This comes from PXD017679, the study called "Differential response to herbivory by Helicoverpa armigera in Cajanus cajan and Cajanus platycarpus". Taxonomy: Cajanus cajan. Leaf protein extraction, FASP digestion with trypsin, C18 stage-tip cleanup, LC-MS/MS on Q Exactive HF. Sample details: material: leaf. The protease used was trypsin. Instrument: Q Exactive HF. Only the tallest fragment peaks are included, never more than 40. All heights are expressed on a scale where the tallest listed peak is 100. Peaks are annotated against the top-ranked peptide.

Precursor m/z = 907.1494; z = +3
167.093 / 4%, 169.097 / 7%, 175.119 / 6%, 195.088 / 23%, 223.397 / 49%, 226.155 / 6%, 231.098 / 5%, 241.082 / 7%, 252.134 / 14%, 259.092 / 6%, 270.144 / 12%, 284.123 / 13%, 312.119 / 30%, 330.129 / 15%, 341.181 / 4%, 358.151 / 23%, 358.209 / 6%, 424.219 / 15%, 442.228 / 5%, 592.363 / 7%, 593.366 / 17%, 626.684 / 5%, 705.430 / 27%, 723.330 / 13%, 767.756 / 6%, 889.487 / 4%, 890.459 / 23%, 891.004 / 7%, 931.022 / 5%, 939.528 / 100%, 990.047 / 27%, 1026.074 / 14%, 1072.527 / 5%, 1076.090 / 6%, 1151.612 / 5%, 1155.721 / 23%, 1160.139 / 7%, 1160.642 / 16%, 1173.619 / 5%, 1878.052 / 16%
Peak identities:
y7: 705.43
y11: 1155.72
y18^2+: 891.00
y19: 1878.05
y19^2+: 939.53
y20^2+: 990.05
y22^2+: 1076.09
y24^2+: 1160.14
b2: 259.09
b3: 330.13
y2-H2O: 226.16
y19-NH3^2+: 931.02
b2-H2O: 241.08
b3-H2O: 312.12
b8-H2O: 723.33
a2: 231.10
internal AP: 169.10
internal PAT-H2O: 252.13
internal PAT: 270.14
internal APAT: 341.18
internal PATAT: 442.23
y24^2+ M+1: 1160.64
Leading candidate: EEAAPATATPPAEGEAAPKPKPPPIGPK 0.90
Modifications: none
Calculated mass: 2718.4228 Da
Precursor error: +1.3 ppm
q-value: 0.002
Neutral mass: 2718.426 Da
Peptide ends: one end was not made by the enzyme